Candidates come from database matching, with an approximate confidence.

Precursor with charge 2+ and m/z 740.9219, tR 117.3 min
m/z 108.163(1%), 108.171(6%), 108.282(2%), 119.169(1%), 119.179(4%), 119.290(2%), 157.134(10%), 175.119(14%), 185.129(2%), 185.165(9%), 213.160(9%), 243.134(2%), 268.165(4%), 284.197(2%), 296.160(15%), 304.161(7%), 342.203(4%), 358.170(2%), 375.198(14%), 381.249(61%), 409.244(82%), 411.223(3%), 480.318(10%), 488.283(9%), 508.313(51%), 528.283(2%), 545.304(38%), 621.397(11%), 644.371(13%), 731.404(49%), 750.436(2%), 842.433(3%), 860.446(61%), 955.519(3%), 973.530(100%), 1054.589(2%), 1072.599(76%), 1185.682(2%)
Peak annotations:
- y9+, 973.530
- b4+, 409.244
- y10+, 1072.599
- y8+, 860.446
- a4+, 381.249
- b5+, 508.313
- y7+, 731.404
- y5+, 545.304
- b3+, 296.160
- y3+, 375.198
- y1+, 175.119
- y6+, 644.371
- b6+, 621.397
- internal LA-CO, 157.134
- a5+, 480.318
- internal IV, 213.160
- internal IV-CO, 185.165
- y4+, 488.283
- y2+, 304.161
- a3+, 268.165
- internal VLE, 342.203
- y9-H2O+, 955.519
- y8-H2O+, 842.433
- y10-H2O+, 1054.589
- internal LA, 185.129
- internal LE, 243.134
- b7+, 750.436
- internal AIV, 284.197
- y3-NH3+, 358.170
- y11+, 1185.682
Rank 1: [Gln->pyro-Glu]-QLAIVLESVGLAER, probability 0.99
Theoretical neutral mass: 1479.8297 Da; Error: -0.3 ppm; Bond coverage: 11 of 13; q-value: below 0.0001; Protein match: Small ribosomal subunit protein uS4 (rpsD, A1BA23); Residues: 149-162; Organism: Paracoccus denitrificans; Stretches of unproven order: Q1-A3

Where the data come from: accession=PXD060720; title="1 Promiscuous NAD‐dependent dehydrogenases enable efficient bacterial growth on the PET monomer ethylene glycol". This sample is of Paracoccus denitrificans SD1 origin. The study asks which enzymes let Paracoccus denitrificans grow on the PET monomer ethylene glycol. Label-free whole-cell proteomics compared cells grown on ethylene glycol with cells grown on glyoxylate, and also profiled laboratory-evolved strains grown on ethylene glycol. Experimental condition: material: cells. Proteins were subjected to digestion with trypsin. Instrument used: Orbitrap Exploris 480. Fragmentation used: HCD.